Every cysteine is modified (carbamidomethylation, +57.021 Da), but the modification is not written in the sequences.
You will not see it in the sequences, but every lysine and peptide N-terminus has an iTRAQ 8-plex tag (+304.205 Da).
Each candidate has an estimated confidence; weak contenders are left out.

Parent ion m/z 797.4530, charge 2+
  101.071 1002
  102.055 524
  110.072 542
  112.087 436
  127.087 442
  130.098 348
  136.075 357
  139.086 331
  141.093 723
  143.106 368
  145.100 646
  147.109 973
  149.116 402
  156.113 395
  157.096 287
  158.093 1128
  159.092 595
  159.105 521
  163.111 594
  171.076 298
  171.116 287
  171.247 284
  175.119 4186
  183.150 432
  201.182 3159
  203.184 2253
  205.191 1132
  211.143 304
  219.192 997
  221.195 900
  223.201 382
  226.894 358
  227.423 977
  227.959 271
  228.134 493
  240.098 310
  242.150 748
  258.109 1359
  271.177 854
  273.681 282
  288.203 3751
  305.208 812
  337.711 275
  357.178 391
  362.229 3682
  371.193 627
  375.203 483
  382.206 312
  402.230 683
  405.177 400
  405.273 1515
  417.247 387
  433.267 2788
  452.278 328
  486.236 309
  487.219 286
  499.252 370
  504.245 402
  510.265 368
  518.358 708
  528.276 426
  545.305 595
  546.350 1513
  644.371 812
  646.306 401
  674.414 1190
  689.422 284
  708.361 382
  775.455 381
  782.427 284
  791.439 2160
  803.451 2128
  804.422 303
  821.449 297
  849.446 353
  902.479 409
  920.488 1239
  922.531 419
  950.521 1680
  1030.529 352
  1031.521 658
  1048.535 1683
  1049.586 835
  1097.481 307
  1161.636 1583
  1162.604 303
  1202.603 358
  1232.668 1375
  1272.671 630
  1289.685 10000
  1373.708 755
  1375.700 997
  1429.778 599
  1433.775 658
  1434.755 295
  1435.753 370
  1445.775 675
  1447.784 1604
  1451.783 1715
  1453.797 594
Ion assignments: 175.119 y1; 288.203 y2; 417.247 y3; 545.305 y4; 644.371 y5; 791.439 y6; 920.488 y7; 1048.535 y8; 1161.636 y9; 1232.668 y10; 362.229 b1; 433.267 b2; 546.350 b3; 674.414 b4; 803.451 b5; 950.521 b6; 1049.586 b7; 158.093 y1-NH3; 271.177 y2-NH3; 528.276 y4-NH3; 902.479 y7-H2O; 1030.529 y8-H2O; 1031.521 y8-NH3; 1289.685 b9-NH3; 405.273 a2; 518.358 a3; 775.455 a5; 922.531 a6; 228.134 internal VQ; 240.098 internal QE-H2O; 242.150 internal LQ; 258.109 internal QE; 357.178 internal VQE; 371.193 internal LQE; 375.203 internal FVQ; 405.177 internal QEF; 504.245 internal QEFV; 101.071 imm Q; 102.055 imm E; 112.087 imm R-NH3
Hits: {"GALQEFVQELR": "90%"}
PTMs: only the fixed ones
Theoretical neutral mass: 1592.8829 Da
Precursor error: +5.4 ppm
Matched intensity: 61%
Bond coverage: 10 of 10
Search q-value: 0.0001
Precursor neutral mass: 1592.891 Da
Order not fixed by the main ion series: none

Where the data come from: Species: Capra hircus. The sample: strain: Anhui white goat; material: ovary; itraq mix: prepubertal and pubertal ovaries. The digest was prepared with trypsin. MS/MS acquired on Q Exactive HF.